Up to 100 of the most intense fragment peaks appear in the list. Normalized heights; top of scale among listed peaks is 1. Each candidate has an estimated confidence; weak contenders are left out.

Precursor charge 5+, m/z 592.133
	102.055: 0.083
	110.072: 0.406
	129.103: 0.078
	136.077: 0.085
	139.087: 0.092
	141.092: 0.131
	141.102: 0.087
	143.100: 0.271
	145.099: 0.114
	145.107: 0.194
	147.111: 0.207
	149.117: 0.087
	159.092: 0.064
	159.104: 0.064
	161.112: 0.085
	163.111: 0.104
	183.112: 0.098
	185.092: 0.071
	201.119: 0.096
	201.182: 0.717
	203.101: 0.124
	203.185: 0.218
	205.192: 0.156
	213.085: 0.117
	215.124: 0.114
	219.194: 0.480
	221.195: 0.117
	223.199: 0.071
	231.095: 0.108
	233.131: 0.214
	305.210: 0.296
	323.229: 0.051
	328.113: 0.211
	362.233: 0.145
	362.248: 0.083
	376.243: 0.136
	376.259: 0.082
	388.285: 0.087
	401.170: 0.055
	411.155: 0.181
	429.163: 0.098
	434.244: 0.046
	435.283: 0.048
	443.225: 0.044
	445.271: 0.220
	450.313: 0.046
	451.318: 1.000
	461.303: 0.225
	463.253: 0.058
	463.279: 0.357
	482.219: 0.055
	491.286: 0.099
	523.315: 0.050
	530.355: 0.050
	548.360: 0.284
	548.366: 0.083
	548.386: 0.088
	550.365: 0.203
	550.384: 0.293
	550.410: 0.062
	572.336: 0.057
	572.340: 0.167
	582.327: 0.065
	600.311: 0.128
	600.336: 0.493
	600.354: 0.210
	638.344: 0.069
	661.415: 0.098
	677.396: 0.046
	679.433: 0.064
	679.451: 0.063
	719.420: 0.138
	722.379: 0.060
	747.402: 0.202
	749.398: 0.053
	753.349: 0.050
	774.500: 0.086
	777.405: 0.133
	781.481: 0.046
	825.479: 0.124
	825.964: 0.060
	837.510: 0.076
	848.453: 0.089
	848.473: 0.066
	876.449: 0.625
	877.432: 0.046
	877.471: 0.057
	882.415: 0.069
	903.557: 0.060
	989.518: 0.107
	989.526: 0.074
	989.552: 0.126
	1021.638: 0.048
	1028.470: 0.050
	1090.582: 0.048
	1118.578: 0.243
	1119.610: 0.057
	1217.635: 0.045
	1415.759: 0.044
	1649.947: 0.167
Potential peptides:
  [iTRAQ8plex]-GTHFEIEVK[iTRAQ8plex]PDDTVTEVK[iTRAQ8plex] 99%
Modified residues: an iTRAQ 8-plex tag on the N-terminus, an iTRAQ 8-plex tag on K9 and an iTRAQ 8-plex tag on K18 | Molecular formula: C111[13C]21H214N31[15N]3O41 | Calculated monoisotopic mass: 2955.6321 Da | Intensity explained: 42% | Bonds covered: 12 of 17 | Order not shown by the fragments: P10-T15
Peak annotations:
immonium E: 102.055
immonium H: 110.072
whole tag: 305.210
int. PDD: 328.113
b1+: 362.233
int. PDDT: 429.163
a2+: 435.283
b2-H2O+: 445.271
y1+: 451.318
b2+: 463.279
y2+: 550.384
a3+: 572.340
b3-H2O+: 582.327
b8-H2O++: 600.311
b3+: 600.336
y3-H2O+: 661.415
y3+: 679.433
b4+: 747.402
int. IEVK[iTRAQ8plex]: 774.500
b9++: 825.479
a5+: 848.453
b5+: 876.449
b6+: 989.526
a7+: 1090.582
b7+: 1118.578
b8+: 1217.635
b9+: 1649.947

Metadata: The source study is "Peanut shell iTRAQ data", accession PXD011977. Origin (species): Arachis hypogaea. Recorded for this sample: run type: fraction series; material: shell; extract: high-pH reversed-phase peptide fraction; itraq channels: mixed treatment conditions. Proteolysis was carried out with trypsin. Mass spectrometer used: TripleTOF 5600.